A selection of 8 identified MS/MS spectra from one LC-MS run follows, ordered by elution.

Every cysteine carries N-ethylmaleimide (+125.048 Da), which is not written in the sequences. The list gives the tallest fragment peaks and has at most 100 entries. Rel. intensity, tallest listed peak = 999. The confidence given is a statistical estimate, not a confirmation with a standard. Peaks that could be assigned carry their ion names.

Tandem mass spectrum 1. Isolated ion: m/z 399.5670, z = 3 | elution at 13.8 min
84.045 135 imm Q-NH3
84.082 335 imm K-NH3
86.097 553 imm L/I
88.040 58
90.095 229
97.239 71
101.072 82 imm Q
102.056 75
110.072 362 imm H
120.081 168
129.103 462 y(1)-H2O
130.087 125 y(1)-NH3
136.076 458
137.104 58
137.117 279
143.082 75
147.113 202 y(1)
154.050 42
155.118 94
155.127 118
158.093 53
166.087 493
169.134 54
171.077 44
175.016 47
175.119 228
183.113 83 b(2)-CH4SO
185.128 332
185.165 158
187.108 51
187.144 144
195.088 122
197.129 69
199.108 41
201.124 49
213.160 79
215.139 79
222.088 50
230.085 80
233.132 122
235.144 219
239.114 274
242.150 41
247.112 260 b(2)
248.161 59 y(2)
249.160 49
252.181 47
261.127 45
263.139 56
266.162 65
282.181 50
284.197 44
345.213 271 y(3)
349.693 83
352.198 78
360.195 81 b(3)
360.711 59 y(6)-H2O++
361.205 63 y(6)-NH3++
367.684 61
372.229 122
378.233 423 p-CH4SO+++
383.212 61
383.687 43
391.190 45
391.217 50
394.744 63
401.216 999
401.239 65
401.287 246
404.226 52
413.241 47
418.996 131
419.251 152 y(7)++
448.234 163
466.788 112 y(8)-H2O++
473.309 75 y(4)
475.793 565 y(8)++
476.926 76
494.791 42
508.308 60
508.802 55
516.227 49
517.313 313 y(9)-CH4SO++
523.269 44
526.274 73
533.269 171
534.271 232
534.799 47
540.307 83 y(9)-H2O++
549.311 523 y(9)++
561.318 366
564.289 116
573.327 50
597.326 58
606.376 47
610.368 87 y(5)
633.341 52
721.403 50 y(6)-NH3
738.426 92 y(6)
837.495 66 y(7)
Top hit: VM[Oxidation]IVQHKPTK
Confidence: firm
Modified residues: oxidation on M2 | Chemical formula: C53H93N15O14S

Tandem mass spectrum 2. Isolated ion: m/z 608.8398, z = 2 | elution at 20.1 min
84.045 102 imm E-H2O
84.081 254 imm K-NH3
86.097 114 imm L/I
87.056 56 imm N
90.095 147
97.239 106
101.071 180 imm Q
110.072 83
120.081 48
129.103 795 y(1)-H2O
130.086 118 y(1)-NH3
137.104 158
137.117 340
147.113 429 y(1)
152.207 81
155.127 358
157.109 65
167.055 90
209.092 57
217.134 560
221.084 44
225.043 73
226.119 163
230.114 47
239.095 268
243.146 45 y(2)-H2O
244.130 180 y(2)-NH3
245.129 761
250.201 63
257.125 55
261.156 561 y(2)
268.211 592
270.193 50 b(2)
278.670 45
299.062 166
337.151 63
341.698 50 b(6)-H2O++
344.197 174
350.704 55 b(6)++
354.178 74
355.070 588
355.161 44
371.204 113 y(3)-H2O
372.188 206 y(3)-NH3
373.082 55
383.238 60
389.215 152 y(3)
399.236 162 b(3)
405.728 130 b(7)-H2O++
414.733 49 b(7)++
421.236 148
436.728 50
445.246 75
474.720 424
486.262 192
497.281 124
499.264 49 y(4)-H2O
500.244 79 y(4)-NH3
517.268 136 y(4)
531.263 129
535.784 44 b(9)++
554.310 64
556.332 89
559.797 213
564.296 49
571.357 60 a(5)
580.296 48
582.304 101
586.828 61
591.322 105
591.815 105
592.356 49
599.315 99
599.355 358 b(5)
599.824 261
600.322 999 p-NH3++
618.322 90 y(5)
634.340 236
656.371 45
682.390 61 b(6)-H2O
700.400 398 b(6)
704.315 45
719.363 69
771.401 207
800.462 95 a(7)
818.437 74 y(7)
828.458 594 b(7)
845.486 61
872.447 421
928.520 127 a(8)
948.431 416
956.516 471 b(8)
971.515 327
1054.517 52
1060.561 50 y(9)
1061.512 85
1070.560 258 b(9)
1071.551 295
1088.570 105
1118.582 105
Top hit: RIESLTQQNK
Confidence: firm
Modified residues: none | Chemical formula: C50H89N17O18

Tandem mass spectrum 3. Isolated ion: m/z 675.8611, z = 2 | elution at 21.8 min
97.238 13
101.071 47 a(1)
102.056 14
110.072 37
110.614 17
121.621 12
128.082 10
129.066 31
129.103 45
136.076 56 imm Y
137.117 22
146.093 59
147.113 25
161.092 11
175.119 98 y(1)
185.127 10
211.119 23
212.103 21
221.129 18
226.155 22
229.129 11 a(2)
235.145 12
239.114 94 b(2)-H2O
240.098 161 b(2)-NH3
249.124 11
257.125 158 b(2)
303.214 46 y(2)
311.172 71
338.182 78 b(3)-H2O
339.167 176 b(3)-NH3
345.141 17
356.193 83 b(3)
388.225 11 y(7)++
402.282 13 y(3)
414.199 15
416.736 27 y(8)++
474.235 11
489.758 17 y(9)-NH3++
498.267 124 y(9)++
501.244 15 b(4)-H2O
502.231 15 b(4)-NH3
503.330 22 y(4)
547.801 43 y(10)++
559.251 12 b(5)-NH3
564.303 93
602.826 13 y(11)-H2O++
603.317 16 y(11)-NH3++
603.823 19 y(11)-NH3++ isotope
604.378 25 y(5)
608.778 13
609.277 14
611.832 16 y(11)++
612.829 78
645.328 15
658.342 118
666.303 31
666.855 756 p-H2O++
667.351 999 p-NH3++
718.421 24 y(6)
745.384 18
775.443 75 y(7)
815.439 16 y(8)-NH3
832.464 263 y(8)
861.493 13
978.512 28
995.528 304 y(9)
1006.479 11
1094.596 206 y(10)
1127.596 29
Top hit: QQVYGGNTTVKR
Confidence: firm
Modified residues: none | Chemical formula: C57H95N19O19

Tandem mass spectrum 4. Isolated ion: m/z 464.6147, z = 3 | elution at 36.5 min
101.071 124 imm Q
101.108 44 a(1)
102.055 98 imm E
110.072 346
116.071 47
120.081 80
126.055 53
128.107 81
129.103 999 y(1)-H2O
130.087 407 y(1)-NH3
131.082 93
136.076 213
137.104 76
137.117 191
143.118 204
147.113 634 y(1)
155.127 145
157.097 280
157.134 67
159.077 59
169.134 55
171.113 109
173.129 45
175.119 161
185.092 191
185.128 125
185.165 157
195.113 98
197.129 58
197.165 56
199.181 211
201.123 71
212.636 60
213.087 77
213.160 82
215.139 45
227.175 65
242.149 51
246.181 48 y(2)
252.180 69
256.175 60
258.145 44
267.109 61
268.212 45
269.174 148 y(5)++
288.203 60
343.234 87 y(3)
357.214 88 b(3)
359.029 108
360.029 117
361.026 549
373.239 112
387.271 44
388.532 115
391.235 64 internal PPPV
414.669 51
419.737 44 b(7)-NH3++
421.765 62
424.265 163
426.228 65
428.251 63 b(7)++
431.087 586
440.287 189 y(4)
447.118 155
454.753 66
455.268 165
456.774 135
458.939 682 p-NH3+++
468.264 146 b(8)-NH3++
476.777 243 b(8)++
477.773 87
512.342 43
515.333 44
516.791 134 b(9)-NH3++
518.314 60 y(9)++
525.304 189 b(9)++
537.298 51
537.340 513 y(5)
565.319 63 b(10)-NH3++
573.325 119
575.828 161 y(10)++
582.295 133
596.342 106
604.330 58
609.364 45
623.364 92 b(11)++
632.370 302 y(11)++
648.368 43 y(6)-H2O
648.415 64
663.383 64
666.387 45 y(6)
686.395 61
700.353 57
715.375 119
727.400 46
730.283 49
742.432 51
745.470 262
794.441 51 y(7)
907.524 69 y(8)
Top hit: KLDKLQEPPPVK
Confidence: firm
Modified residues: none | Chemical formula: C64H110N16O18

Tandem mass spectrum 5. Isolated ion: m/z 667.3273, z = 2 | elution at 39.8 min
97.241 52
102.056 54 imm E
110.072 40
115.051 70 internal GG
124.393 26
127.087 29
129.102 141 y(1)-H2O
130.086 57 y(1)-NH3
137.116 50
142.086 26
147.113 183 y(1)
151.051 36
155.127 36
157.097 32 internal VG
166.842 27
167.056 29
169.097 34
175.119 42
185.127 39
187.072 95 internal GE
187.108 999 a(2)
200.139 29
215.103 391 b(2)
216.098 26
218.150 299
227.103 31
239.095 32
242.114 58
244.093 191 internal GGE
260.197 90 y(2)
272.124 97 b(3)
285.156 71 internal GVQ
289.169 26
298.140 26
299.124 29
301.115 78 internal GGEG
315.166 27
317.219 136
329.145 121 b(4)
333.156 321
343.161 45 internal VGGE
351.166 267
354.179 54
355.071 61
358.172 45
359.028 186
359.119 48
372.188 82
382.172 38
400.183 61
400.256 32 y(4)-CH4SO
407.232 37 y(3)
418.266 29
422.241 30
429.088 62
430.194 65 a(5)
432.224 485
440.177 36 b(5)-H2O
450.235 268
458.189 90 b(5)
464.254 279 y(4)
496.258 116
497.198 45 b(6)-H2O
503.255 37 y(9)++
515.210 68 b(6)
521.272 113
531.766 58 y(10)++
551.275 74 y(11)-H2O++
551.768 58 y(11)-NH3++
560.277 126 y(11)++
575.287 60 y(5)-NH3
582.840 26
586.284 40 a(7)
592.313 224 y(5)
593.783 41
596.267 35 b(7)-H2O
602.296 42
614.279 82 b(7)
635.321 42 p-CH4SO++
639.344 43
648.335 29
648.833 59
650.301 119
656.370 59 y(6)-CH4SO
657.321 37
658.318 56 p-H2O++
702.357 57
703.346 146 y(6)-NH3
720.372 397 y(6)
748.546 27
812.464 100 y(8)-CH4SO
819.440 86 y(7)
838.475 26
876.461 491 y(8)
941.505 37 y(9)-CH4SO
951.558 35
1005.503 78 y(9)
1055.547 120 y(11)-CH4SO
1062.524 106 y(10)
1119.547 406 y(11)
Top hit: DVGGEGVQQGM[Oxidation]LK
Confidence: firm
Modified residues: oxidation on M11 | Chemical formula: C54H92N16O21S

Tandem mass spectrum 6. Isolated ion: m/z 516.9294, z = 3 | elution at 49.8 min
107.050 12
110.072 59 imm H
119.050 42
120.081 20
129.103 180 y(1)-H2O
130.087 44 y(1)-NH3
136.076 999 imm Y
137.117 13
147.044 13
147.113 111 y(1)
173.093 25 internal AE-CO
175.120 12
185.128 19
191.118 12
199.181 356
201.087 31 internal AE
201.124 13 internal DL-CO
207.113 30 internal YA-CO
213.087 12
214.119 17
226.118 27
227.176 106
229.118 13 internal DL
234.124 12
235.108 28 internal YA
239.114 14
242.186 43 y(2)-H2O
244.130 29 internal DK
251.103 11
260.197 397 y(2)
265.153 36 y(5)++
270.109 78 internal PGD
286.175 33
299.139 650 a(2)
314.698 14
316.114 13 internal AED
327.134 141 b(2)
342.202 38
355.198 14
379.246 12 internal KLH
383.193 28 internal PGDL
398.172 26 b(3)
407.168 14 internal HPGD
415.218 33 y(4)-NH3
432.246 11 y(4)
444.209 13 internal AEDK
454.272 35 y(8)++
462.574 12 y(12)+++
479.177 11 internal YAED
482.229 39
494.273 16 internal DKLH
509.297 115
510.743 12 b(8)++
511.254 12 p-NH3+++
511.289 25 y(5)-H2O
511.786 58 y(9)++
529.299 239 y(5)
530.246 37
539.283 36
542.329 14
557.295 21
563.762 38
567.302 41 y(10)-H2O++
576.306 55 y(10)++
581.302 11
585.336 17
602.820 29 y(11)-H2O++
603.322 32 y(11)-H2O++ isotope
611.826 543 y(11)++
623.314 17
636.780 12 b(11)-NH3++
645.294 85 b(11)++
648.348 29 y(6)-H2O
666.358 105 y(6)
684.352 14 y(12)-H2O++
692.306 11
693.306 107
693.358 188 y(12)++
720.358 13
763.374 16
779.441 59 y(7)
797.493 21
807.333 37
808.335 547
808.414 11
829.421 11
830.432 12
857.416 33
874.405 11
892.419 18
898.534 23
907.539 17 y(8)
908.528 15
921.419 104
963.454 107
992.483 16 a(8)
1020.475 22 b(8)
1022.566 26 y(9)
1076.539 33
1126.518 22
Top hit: YYAEDKLHPGDLK
Confidence: firm
Modified residues: none | Chemical formula: C71H105N17O22

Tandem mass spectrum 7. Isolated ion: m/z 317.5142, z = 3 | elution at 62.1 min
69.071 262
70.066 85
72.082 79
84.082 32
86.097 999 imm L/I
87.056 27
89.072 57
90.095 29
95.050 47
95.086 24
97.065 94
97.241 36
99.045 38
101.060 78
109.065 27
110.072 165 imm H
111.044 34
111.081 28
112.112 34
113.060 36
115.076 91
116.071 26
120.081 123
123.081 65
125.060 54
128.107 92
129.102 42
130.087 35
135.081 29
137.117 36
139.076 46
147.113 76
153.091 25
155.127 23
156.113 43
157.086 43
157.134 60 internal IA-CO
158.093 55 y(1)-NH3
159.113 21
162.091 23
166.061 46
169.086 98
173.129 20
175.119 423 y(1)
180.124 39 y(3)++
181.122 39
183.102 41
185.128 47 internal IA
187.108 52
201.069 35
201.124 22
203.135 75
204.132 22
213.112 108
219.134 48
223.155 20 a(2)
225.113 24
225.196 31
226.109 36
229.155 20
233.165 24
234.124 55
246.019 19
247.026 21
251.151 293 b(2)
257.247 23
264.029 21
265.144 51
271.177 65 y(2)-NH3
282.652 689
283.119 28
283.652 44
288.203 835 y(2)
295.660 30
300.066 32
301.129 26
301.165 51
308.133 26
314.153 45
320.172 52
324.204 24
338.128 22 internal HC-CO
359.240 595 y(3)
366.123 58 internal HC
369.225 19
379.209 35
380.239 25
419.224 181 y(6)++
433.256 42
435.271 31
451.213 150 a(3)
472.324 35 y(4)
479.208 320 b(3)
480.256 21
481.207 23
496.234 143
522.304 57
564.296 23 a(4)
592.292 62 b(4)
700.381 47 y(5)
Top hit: IHCIALR
Confidence: firm
Modified residues: only the fixed ones | Chemical formula: C42H71N13O10S

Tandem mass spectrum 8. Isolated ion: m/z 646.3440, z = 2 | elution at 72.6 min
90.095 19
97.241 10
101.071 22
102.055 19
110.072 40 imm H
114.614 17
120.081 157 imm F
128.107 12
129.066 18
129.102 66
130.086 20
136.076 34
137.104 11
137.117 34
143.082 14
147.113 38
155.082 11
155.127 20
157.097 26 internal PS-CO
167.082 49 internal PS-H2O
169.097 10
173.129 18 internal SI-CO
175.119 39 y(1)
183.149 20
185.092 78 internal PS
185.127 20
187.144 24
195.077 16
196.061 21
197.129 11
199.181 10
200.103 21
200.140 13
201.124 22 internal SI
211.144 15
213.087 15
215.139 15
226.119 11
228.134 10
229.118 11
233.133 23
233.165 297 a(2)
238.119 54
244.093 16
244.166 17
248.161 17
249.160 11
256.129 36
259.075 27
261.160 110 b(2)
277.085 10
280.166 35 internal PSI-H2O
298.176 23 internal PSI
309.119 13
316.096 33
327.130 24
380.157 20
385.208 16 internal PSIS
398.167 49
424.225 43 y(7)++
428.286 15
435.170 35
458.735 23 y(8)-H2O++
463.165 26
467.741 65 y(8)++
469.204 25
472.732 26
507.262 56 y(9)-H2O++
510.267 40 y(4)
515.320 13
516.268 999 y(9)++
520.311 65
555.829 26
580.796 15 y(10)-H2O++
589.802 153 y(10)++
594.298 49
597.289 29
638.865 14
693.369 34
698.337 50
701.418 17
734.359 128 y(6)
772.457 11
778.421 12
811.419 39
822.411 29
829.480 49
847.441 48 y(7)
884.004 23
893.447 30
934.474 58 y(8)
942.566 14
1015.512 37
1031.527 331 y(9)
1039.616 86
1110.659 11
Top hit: IFPSISHSTFR
Confidence: firm
Modified residues: none | Chemical formula: C60H90N16O16

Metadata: This sample is of Drosophila melanogaster origin. Sample details: strain: S2R+; material: cells; silac mix: Hakai knockdown (heavy) vs lacZ control knockdown (light), forward. Peptides were produced with trypsin as the protease. Acquisition: HCD on Q Exactive Plus.